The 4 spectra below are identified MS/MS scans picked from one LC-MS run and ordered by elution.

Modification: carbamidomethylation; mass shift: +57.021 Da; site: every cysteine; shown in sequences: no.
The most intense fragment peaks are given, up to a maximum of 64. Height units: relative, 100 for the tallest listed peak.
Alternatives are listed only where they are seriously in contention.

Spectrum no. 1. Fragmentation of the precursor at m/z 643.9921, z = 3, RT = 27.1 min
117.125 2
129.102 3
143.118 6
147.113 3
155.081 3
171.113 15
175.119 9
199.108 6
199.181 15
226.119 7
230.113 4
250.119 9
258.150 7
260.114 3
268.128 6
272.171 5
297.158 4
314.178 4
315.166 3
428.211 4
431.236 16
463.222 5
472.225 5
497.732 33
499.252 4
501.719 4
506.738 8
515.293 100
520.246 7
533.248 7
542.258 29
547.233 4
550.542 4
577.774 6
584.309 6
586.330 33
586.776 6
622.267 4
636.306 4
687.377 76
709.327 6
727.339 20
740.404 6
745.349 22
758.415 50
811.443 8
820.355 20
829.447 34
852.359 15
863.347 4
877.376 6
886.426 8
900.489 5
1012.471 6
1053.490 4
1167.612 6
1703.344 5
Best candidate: VAGGGSSGATPTSAAATAPSGVR, probability 0.90
Peak labels: 515.293: y(5), 687.377: y(7), 758.415: y(8), 829.447: y(9), 586.330: y(6), 745.349: b(10), 727.339: b(10)-H2O, 171.113: b(2), 175.119: y(1), 811.443: y(9)-H2O, 258.150: y(5)(2+), 584.309: y(13)-H2O(2+), 740.404: y(8)-H2O, 199.108: int TP, 143.118: a(2), 1167.612: y(13)-H2O, 1012.471: b(13)-H2O, 900.489: y(10), 428.211: int PTSAA, 314.178: y(3)-NH3, 499.252: int PTSAAA, 230.113: int GAT, 315.166: int AAAT

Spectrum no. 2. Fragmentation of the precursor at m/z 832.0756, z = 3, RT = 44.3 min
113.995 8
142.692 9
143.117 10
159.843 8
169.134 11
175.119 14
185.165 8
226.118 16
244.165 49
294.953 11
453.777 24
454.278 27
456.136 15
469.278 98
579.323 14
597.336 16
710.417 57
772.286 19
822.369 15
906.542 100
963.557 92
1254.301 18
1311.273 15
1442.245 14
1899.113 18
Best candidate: EDNDLDSQVSQEGLGPVLQPQPK picked at isotope +1, probability 0.90
Peak labels: 906.542: y(8), 469.278: y(4), 963.557: y(9), 710.417: y(6), 244.165: y(2), 454.278: y(8)(2+) iso1, 453.777: y(8)(2+), 226.118: int QP, 597.336: y(5), 456.136: b(4)-H2O

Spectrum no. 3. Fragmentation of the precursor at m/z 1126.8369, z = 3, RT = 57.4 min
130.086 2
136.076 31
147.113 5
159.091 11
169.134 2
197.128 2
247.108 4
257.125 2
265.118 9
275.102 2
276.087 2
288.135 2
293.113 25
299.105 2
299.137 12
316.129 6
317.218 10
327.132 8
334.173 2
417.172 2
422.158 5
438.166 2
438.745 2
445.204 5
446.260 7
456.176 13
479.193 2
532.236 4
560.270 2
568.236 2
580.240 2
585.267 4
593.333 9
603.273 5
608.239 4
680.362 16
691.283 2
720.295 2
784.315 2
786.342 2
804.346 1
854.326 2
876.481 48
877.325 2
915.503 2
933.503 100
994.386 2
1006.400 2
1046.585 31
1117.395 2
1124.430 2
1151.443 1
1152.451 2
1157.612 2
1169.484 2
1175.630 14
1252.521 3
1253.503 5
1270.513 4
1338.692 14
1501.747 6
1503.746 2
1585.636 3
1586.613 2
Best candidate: TSQQSASNSDYTWEYEYYEIGPVSFEGLK, probability 0.99
Peak labels: 933.503: y(9), 876.481: y(8), 136.076: Y immonium, 1046.585: y(10), 293.113: int EY, 680.362: y(6), 1338.692: y(12), 1175.630: y(11), 456.176: int YEY, 299.137: b(3)-H2O, 159.091: W immonium, 317.218: y(3), 265.118: int YT, 593.333: y(5), 327.132: int YY, 446.260: y(4), 1501.747: y(13), 316.129: int WE, 445.204: b(4), 603.273: b(6), 422.158: int EYE, 147.113: y(1), 608.239: int WEYE, 247.108: int YT-H2O, 585.267: b(6)-H2O, 532.236: b(5), 1270.513: b(12), 1585.636: b(14), 438.745: y(8)(2+), 197.128: int PV, 334.173: int VSF, 1006.400: b(10), 560.270: int PVSFE, 438.166: int YEY-H2O, 479.193: int WEY, 580.240: int YTWE, 275.102: int EY-H2O, 130.086: y(1)-NH3, 257.125: int QQ, 288.135: int TW, 1157.612: y(11)-H2O, 786.342: b(8)-H2O, 169.134: int PV-CO, 1152.451: b(11)-NH3, 804.346: b(8)

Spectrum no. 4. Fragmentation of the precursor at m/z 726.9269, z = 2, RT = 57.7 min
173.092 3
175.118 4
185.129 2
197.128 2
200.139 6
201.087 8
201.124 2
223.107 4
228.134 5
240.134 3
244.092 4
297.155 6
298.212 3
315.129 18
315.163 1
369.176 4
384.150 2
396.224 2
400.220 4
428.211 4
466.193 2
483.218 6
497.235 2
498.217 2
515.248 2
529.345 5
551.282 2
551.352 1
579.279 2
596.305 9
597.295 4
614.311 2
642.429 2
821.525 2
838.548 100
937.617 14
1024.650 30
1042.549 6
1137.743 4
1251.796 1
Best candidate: AENLSVPVIGALLR picked at isotope +1, probability 0.90
Peak labels: 838.548: y(8), 1024.650: y(10), 315.129: b(3), 937.617: y(9), 596.305: b(6)-H2O, 201.087: b(2), 200.139: int NL-CO, 228.134: int NL, 529.345: y(5), 244.092: int EN, 400.220: a(4), 428.211: b(4), 175.118: y(1), 1137.743: y(11), 173.092: a(2), 298.212: int ALL, 185.129: int AL, 515.248: b(5), 497.235: b(5)-H2O, 821.525: y(8)-NH3, 614.311: b(6), 201.124: int LS, 642.429: y(6), 197.128: int VP, 498.217: b(5)-NH3, 551.352: int PVIGAL

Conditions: Sampled organism(s): Homo sapiens. Digestion enzyme: trypsin. Fragmentation was carried out by HCD.